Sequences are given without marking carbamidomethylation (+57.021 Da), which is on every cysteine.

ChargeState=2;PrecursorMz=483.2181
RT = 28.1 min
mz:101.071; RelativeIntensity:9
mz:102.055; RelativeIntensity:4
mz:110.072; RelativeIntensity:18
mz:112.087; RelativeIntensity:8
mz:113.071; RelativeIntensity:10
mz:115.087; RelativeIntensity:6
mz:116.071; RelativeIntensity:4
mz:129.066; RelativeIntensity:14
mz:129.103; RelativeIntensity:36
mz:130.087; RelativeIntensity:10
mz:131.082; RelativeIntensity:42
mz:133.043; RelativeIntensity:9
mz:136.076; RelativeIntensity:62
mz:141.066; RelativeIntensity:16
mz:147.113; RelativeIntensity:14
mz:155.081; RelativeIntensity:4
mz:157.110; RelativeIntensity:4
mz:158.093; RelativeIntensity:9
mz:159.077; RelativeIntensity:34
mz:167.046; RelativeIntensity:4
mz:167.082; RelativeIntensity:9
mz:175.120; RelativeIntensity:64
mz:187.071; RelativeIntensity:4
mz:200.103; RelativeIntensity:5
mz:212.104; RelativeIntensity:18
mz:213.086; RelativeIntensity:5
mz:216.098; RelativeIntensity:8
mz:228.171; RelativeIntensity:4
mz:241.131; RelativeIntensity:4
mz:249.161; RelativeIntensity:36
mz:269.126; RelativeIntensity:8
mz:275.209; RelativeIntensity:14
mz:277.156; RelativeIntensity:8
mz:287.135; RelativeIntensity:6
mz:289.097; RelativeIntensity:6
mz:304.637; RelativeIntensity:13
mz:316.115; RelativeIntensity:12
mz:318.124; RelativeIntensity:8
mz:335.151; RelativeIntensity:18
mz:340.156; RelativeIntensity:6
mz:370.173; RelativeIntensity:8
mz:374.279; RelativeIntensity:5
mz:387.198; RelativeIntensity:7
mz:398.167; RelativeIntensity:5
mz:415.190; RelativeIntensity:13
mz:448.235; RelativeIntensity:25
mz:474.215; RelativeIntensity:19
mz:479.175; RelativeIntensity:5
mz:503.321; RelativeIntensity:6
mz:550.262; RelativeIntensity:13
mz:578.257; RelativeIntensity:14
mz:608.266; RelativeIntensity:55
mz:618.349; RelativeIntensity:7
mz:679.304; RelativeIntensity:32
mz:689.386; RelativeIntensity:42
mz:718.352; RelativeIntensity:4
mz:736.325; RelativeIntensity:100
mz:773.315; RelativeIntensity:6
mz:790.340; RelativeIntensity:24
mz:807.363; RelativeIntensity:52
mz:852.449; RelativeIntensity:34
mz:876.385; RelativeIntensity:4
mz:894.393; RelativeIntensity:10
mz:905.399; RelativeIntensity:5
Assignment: ASAGACICR
How sure: 99%
Modifications: only the fixed ones | Elemental formula: C36H64N14O13S2 | Mass error: -0.2 ppm | Matched intensity: 59% | Cleavages seen: 8 of 8 | From protein: Dumpy (692894, A0A8R2QU45) | Location: 12210-12218 | Protein's organism: Bombyx mori
Fragment assignments:
175.120 y1
335.151 y2
448.235 y3
608.266 y4
304.637 y4²⁺
679.304 y5
340.156 y5²⁺
736.325 y6
807.363 y7
894.393 y8
159.077 b2
287.135 b4
157.110 y1-H2O
158.093 y1-NH3
318.124 y2-NH3
790.340 y7-NH3
876.385 y8-H2O
141.066 b2-H2O
212.104 b3-H2O
269.126 b4-H2O
773.315 b8-H2O
131.082 a2
474.215 precursor-H2O²⁺
101.071 AG-CO internal
129.066 AG internal
200.103 AGA internal
216.098 SAG internal
289.097 GAC internal
112.087 imm. R-NH3
133.043 imm. C(cam)

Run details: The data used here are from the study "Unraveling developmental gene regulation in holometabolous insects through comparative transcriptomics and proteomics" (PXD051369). The origin of the sample is Bombyx mori. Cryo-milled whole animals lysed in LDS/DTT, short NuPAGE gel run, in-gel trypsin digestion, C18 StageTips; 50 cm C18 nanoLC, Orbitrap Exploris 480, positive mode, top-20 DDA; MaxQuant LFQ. Experimental condition: material: whole animal; time: pupa, day 3 post-pupation; stage: pupa. Cleavage enzyme: trypsin. Instrument: Orbitrap Exploris 480 (fragmentation by HCD).